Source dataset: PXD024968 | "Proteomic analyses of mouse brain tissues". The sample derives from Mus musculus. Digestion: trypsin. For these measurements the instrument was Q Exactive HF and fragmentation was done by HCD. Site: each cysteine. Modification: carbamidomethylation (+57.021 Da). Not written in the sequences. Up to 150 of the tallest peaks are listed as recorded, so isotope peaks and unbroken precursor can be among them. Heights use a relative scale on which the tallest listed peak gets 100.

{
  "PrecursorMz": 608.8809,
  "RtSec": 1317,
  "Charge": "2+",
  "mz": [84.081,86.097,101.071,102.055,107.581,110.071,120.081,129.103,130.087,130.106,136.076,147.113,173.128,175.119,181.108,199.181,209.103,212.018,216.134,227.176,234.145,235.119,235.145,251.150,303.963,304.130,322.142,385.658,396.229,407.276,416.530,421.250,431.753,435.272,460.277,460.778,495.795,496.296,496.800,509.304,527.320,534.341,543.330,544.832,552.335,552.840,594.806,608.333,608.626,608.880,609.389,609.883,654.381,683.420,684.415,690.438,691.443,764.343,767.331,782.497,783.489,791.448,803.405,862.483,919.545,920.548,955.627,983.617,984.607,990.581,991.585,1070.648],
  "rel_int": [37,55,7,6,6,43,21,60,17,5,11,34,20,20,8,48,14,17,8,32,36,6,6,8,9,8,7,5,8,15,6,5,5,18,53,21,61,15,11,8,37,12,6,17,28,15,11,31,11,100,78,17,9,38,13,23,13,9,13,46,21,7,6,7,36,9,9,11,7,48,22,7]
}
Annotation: 84.08 is K-NH3 immonium, 86.10 is L/I immonium, 110.07 is H immonium, 129.10 is y1-H2O, 130.09 is y1-NH3, 130.11 is y1-H2O 13C, 147.11 is y1, 181.11 is AH-CO internal, 199.18 is a2, 209.10 is AH internal, 216.13 is y2-H2O, 227.18 is b2, 234.15 is y2, 235.15 is y2 13C, 407.28 is a4, 435.27 is b4, 460.28 is y8(2+), 460.78 is y8(2+) 13C, 495.80 is y9(2+), 496.30 is y9(2+) 13C, 496.80 is y9(2+) 13C2, 509.30 is y5-H2O, 527.32 is y5, 534.34 is b5, 543.33 is y10-H2O(2+), 552.34 is y10(2+), 552.84 is y10(2+) 13C, 608.88 is precursor(2+), 683.42 is y6, 690.44 is b6, 691.44 is b6 13C, 782.50 is y7, 919.55 is y8, 920.55 is y8 13C, 955.63 is a9, 983.62 is b9, 990.58 is y9, 991.59 is y9 13C, 1070.65 is b10
Call: LLAHVRPPVSK
P(correct): 99%
Modified residues: none; Chemical formula: C56H97N17O13; Source protein: ATP-dependent 6-phosphofructokinase, muscle type (Pfkm, P47857); Protein positions: 387-397; Protein's organism: Mus musculus; Precursor neutral mass: 1215.747 Da; Order not fixed by the main ion series: P7-V9